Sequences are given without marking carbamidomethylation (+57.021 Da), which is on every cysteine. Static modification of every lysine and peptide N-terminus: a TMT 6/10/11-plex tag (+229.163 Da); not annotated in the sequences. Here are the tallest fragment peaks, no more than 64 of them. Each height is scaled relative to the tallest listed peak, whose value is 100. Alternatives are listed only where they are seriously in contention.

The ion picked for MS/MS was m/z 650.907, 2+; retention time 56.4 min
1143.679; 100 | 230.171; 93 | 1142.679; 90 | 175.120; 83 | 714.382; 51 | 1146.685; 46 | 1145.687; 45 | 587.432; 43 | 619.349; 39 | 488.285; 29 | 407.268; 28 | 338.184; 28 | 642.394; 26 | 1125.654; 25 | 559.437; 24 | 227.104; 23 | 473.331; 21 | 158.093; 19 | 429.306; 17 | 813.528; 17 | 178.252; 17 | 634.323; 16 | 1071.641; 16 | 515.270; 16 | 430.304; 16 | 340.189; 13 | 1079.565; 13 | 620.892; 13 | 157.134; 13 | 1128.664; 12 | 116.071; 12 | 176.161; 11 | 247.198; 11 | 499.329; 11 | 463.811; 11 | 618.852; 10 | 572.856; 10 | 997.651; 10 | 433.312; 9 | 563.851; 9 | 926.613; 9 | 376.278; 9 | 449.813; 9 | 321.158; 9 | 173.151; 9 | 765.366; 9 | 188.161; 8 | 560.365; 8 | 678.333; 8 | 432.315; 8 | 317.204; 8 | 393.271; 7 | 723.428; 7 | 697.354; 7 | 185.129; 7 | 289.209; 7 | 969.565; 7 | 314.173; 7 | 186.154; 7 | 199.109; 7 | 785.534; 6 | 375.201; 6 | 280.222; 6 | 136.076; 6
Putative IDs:
* KPEIAER | 0.85
* anything else | 0.15
PTMs: only the fixed ones; Calculated monoisotopic mass: 1299.7916 Da; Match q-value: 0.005; From protein: ABC transporter related (Dhaf_1487, B8FP14); Location: 114-120; Residues whose order the peaks leave open: P2-E3
Annotated peaks: 175.120 -> y1, 375.201 -> y3, 488.285 -> y4, 714.382 -> y6, 587.432 -> b1, 813.528 -> b3, 926.613 -> b4, 463.811 -> b4++, 997.651 -> b5, 499.329 -> b5++, 563.851 -> b6++, 158.093 -> y1-NH3, 697.354 -> y6-NH3, 559.437 -> a1, 785.534 -> a3, 642.394 -> p-NH3++, 314.173 -> EIA internal, 340.189 -> PEI internal, 230.171 -> whole tag

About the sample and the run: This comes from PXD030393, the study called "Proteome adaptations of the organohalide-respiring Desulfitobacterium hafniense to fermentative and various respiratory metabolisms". The specimen is from Desulfitobacterium hafniense DCB-2. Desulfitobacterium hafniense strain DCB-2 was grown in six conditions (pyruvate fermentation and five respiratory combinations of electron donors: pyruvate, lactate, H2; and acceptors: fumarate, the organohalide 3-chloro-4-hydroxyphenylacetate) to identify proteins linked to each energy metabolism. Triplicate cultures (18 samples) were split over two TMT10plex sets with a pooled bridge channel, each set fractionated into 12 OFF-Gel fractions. The sample: strain: DCB-2; material: cells; extract: OFF-Gel peptide fraction; fraction: 07. The digest was prepared with trypsin. Instrument: Orbitrap Fusion Lumos (fragmentation by HCD).